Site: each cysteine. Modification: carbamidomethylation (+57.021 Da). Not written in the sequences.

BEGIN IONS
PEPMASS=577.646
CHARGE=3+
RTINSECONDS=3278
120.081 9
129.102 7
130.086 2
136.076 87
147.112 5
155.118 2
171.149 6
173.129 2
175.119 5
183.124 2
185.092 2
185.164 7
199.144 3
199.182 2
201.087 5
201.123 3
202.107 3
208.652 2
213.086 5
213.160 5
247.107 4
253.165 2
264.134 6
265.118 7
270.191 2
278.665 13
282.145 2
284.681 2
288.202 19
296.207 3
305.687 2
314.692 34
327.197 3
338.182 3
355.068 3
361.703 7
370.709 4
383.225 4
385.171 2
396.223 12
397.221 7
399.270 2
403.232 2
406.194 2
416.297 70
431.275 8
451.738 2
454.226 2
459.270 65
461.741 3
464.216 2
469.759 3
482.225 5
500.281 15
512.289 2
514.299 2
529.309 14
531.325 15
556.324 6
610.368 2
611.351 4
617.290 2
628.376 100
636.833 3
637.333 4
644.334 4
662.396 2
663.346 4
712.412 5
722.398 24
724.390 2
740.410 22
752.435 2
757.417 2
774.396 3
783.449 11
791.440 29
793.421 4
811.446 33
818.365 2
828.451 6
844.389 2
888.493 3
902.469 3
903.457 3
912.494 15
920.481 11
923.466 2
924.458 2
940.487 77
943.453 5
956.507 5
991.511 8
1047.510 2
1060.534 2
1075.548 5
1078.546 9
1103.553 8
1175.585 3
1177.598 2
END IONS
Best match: [Delta:H(2)C(2)]-RLYPPSAEYPDLRK
Confidence: 75%
Ion assignments:
129.10 y1-H2O
130.09 y1-NH3
136.08 immonium Y
147.11 y1
183.12 b1
185.09 int. PS
201.09 int. AE
208.65 y3++
213.09 int. PD
264.13 int. PPS-H2O
270.19 int. LR
278.67 b4++
282.15 int. PPS
296.21 b2
305.69 y5-H2O++
314.69 y5++
361.70 b6-H2O++
370.71 b6++
385.17 int. PSAE
396.22 y6++
397.22 b7-H2O++
399.27 y3-NH3
416.30 y3
431.28 a3
451.74 y7-H2O++
459.27 b3
461.74 b8-H2O++
482.23 int. PPSAE
514.30 y4-NH3
531.33 y4
556.32 b4
610.37 y5-H2O
611.35 y5-NH3
628.38 y5
636.83 y11++
637.33 y11++ iso1
712.41 a6
722.40 b6-H2O
740.41 b6
783.45 a7
791.44 y6
811.45 b7
902.47 y7-H2O
903.46 y7-NH3
912.49 a8
920.48 y7
923.47 b8-NH3
940.49 b8
991.51 y8
1060.53 y9-H2O
1075.55 a9
1078.55 y9
1103.55 b9

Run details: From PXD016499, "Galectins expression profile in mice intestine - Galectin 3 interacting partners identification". The sample derives from Mus musculus. Proteolytic enzyme: trypsin. Precursor fragmentation: HCD.